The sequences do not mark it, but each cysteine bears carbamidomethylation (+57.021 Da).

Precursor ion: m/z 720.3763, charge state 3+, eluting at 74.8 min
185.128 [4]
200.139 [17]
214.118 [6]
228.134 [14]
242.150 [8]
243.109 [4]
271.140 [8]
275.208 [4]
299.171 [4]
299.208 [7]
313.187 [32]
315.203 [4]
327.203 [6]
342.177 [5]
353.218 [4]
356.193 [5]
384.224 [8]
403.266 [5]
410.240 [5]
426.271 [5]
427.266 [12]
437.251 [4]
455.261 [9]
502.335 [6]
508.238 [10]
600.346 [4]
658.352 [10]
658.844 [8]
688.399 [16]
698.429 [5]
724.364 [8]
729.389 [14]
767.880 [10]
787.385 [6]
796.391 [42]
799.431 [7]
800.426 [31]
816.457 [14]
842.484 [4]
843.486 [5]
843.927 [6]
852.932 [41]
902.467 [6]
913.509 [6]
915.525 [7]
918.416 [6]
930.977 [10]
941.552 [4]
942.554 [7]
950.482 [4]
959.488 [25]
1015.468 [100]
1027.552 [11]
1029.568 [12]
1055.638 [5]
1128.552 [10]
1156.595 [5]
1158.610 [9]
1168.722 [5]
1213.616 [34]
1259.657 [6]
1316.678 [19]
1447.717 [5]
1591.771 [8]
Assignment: GALGGVLGSMGTENVQGEVQKK (firm, 99%)
Modified residues: none | Formula: C90H155N27O32S | Monoisotopic mass: 2158.1052 Da | Precursor error: +0.9 ppm | Explained intensity: 48% | Backbone bonds with an ion: 17 of 21 | Order taken from the database: G1-L3, G17-E18
Annotation:
275.208 → y2
403.266 → y3
502.335 → y4
688.399 → y6
816.457 → y7
915.525 → y8
1029.568 → y9
1158.610 → y10
1259.657 → y11
1316.678 → y12
658.844 → y12^2
1447.717 → y13
724.364 → y13^2
767.880 → y14^2
1591.771 → y15
796.391 → y15^2
852.932 → y16^2
902.467 → y17^2
930.977 → y18^2
959.488 → y19^2
242.150 → b3
299.171 → b4
356.193 → b5
455.261 → b6
799.431 → y7-NH3
787.385 → y15-H2O^2
843.927 → y16-H2O^2
950.482 → y19-H2O^2
437.251 → b6-H2O
427.266 → a6
185.128 → internal-AL
214.118 → internal-NV
327.203 → internal-LGGV
342.177 → internal-NVQ
Probably mixed in: NIGENIAAGLDTPR (2+), giving b2 228.134, y6 658.352, y7 729.389, y8 800.426, y9 913.509, y10 1027.552, y11 1156.595, y12 1213.616

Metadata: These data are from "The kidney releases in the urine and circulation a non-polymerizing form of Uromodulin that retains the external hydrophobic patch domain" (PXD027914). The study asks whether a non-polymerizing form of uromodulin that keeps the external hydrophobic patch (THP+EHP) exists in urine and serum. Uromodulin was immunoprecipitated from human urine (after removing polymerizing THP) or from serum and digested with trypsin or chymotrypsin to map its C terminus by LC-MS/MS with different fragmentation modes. Sample conditions: organism: Homo sapiens; method: Orbitrap Fusion Lumos, trypsin digest, EThcD. Proteolysis: trypsin. Fragmentation type: HCD.